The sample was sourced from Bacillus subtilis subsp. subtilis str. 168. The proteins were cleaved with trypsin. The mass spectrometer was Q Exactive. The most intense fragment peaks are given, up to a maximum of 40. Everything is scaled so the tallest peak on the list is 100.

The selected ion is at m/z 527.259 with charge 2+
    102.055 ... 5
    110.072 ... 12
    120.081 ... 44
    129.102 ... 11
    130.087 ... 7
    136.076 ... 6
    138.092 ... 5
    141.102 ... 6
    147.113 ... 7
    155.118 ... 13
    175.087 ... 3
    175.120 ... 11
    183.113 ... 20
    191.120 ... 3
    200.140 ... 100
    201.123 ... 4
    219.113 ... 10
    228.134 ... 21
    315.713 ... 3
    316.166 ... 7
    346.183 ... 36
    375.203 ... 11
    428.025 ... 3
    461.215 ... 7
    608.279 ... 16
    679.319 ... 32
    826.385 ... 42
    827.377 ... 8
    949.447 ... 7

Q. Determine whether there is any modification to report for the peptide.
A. Nope.

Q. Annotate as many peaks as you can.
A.
175.120: y1 +R
346.183: y3 +GN
461.215: y4 +D
608.279: y5 +F
679.319: y6 +A
826.385: y7 +F
228.134: b2 +NL
375.203: b3 +F
200.140: a2
191.120: internal FA-CO
219.113: internal FA
120.081: imm. F

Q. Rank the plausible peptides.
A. NLFAFDGNR [99%]

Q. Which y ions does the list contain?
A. y1, y3, y4, y5, y6 and y7.

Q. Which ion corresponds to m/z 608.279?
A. The peak at m/z 608.279 is y5: the last 5 residues (FDGNR), charge 1+.

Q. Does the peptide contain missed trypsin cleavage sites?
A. Zero.